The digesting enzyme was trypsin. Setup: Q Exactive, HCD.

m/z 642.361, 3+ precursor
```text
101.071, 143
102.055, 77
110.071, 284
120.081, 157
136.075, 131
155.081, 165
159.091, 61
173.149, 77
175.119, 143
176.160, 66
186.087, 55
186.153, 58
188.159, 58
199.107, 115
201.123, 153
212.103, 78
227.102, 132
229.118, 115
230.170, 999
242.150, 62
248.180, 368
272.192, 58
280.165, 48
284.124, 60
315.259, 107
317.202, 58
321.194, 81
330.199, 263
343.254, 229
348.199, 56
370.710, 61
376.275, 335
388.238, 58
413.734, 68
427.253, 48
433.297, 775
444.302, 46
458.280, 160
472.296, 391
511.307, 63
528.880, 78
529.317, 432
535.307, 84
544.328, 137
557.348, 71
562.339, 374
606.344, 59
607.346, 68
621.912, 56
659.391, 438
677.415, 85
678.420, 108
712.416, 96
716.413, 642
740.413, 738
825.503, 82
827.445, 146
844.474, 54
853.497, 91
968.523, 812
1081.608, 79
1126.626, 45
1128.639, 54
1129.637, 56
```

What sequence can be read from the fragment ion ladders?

Given a precursor m/z of 642.361 and a charge of 3+, the neutral mass equals 1924.061 Da.

With water plus a proton (19.018) as the starting point, the y ladder from the C-terminus reads:
y1 376.275: +357.257 = K(+229.16)
y2 433.297: +57.022 = G
y3 562.339: +129.042 = E
y4 659.391: +97.052 = P
y5 716.413: +57.022 = G
y6 844.474: +128.061 = Q
MH+ minus the last y ion: 1080.59 = an open gap

The b series is read from the N-terminus and starts from a proton (1.007):
b1 343.254: +342.247 = L/I with the terminal +229.16
b2 472.296: +129.042 = E
b3 529.317: +57.021 = G
b5 740.413: +211.096 = a gap, perhaps N + P
b6 853.497: +113.084 = L/I
b7 968.523: +115.026 = D
b8 1081.608: +113.085 = L/I

What the steps support is (tmt)-LEG[211.096 Da]LDLQGPEGK(tmt); they leave the rest open. Mass does not tell L from I, so L stands for either.

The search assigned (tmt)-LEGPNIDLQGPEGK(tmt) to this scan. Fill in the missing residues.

211.096 = PN (calculated 211.096)
Peptide mass: 1924.067 Da (calculated).

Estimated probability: 0.99
Fragment assignments:
ion	m/z
Imm-Q	101.07
Imm-E	102.06
int(GP)	155.08
int(QG)	186.09
int(PE-28)	199.11
int(ID-28)	201.12
int(PN)	212.10
int(PE)	227.10
int(ID)	229.12
cleaved tag	230.17
int(LQ)	242.15
int(EGP)	284.12
a1	315.26
y4-18^2	321.19
y4^2	330.20
b1	343.25
y1	376.28
y6-18^2	413.73
y2	433.30
a2	444.30
b2	472.30
b3-18	511.31
b3	529.32
y3-18	544.33
y3	562.34
y4	659.39
a5	712.42
y5	716.41
b5	740.41
a6	825.50
y6-17	827.45
y6	844.47
b6	853.50
b7	968.52
b8	1081.61